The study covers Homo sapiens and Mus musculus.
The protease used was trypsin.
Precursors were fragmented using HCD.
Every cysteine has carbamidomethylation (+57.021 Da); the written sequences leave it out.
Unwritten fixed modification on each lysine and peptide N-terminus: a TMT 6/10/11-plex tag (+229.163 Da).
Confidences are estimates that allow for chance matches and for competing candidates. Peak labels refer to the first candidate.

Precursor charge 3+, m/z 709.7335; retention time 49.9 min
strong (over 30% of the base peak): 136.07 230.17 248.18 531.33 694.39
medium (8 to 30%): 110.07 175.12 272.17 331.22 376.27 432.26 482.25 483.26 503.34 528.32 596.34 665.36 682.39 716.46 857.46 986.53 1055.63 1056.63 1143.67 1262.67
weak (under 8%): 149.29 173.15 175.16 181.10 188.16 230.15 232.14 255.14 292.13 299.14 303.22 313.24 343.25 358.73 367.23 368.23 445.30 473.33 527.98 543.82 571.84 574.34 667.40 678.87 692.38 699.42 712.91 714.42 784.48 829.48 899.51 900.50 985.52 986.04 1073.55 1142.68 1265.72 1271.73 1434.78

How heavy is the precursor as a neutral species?
The neutral mass is 2126.179 Da, from (m/z − 1.00728) × 3.

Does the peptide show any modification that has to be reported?
No, none to report.

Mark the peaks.
136.07 immonium Y, 175.12 y1, 230.17 intact tag, 255.14 y2-NH3, 272.17 y2, 303.22 a1, 331.22 b1, 358.73 y4++, 432.26 b2, 503.34 a3, 528.32 y7++, 531.33 b3, 571.84 y8++, 574.34 internal-ESK, 694.39 b4, 716.46 y4, 784.48 internal-PLESK, 857.46 b5, 985.52 b6, 1055.63 y7, 1142.68 y8

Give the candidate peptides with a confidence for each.
TTVYYQSPLESKPR
P(correct): 0.99

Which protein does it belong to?
ATPase family AAA domain-containing protein 2 (Atad2, G3X963, Mus musculus), residues 280 to 293.

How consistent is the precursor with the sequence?
The expected m/z is 709.7332, making the error +0.4 ppm.